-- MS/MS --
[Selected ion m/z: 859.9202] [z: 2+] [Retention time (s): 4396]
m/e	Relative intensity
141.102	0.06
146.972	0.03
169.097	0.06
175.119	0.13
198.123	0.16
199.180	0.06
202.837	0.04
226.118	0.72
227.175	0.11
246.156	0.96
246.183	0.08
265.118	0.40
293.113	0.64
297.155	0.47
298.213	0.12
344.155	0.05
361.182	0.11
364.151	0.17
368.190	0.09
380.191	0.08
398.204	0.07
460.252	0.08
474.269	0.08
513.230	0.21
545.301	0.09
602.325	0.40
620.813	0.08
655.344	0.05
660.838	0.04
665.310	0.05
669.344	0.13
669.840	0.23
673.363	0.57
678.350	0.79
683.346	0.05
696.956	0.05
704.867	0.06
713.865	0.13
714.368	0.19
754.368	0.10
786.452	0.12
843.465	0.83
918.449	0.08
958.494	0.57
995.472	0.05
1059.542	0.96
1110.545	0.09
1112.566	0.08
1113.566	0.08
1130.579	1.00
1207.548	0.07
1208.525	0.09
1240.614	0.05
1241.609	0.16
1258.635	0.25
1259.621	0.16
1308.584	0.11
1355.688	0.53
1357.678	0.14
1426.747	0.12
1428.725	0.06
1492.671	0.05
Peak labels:
141.102 internal AP-CO
169.097 internal AP
175.119 y1+
198.123 internal PQ-CO
226.118 internal PQ
246.156 y2+
265.118 a2+
293.113 b2+
297.155 internal APQ
344.155 y3-NH3+
361.182 y3+
364.151 b3+
368.190 internal APQA
398.204 internal PQAT
474.269 y4+
513.230 internal PQATD
545.301 y5+
602.325 y6+
620.813 y13-H2O++
669.344 y14-H2O++
669.840 y14-NH3++
673.363 y7+
678.350 y14++
704.867 y15-H2O++
713.865 y15++
714.368 y15++ isotope
786.452 y8+
843.465 y9+
958.494 y10+
1059.542 y11+
1112.566 y12-H2O+
1113.566 y12-H2O+ isotope
1130.579 y12+
1241.609 y13-NH3+
1258.635 y13+
1355.688 y14+
Best candidate: YEAPQATDGLAGALDAR (prob. 99%)
Modified residues: none; Elemental formula: C73H115N21O27; Calculated mass: 1717.8271 Da; Mass error: -0.7 ppm; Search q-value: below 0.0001; Protein match: Target of Myb1 membrane trafficking protein (TOM1, O60784); Location: 386-402; Precursor neutral mass: 1717.826 Da

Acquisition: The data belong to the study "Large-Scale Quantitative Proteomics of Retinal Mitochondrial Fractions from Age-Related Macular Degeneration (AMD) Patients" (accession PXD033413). Organism: Homo sapiens. The sample: material: retinal pigment epithelium, organelle-enriched fraction; clinical group: no AMD (Minnesota Grading System stage 1). Proteins were cut into peptides with trypsin. Note that the instrument was Orbitrap Fusion Lumos.